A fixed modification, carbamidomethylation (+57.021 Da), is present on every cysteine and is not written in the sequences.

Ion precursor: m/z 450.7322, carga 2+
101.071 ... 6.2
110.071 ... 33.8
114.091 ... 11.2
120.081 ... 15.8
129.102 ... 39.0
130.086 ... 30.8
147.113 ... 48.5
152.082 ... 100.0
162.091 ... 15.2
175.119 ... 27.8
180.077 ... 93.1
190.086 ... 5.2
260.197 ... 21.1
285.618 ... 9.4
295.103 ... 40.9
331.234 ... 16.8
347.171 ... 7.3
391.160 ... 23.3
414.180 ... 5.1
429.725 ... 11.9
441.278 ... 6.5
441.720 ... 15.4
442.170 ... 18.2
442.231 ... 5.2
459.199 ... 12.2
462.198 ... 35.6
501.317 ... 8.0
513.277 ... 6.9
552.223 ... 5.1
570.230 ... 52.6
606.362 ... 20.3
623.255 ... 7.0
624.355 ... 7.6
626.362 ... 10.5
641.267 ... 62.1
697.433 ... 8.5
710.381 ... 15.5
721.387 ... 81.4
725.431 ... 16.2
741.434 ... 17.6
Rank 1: (ac)-HDFQALK
Confidence: fairly high
Could also be: -
Mods: acetylation on the N-terminus
Residues the ladder does not order: none
Ion assignments: Q immonium (101.071); H immonium (110.071); F immonium (120.081); y1-H2O+ (129.102); y1-NH3+ (130.086); y1+ (147.113); a1+ (152.082); b1+ (180.077); y2+ (260.197); b4++ (285.618); b2+ (295.103); y3+ (331.234); int(FQA) (347.171); int(DFQ) (391.160); a3+ (414.180); y4-H2O+ (441.278); b3+ (442.170); int(DFQA) (462.198); b4-H2O+ (552.223); b4+ (570.230); y5+ (606.362); b5-H2O+ (623.255); b5+ (641.267); y6+ (721.387)

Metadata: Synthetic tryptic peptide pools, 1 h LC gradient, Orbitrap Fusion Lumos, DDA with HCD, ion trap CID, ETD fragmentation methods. The sample: run type: standard; material: synthetic tryptic peptide pool. MS2 fragmentation method: HCD. These are synthetic peptides, not a digest.